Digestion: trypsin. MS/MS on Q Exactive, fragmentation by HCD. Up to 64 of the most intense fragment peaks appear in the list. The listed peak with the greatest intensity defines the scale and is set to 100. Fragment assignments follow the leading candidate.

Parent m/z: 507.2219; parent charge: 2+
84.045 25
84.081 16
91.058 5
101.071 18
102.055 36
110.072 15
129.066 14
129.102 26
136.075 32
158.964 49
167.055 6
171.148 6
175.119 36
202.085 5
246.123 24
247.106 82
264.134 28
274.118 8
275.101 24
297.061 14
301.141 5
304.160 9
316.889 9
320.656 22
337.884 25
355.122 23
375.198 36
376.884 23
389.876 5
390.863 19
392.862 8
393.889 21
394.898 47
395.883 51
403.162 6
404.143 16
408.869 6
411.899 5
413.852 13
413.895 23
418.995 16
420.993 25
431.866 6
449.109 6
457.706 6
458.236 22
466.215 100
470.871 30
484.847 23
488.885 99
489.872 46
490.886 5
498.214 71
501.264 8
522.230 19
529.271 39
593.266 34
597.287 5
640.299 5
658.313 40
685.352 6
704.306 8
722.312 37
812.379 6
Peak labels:
imm. E-18 84.05
a1 101.07
imm. E 102.06
imm. Y 136.08
y1 175.12
a2 264.13
b2-18 274.12
b2-17 275.10
y2 304.16
y3 375.20
b3-18 403.16
b3-17 404.14
y4-64 458.24
precursor-18^2 498.21
y4 522.23
y5-64 529.27
y5 593.27
y6-64 658.31
y6-18 704.31
y6 722.31
Possible sequences:
1. QYEAM[Oxidation]AER (0.99)
PTMs: oxidation on M5; Formula: C41H64N12O16S; Calculated mass: 1012.4284 Da; Error: +0.8 ppm; Share of listed intensity explained: 36%; Cleavages seen: 6 of 7; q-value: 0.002; Measured neutral mass: 1012.429 Da; Specificity: one end was not made by the enzyme; Residues the ladder does not order: Q1-Y2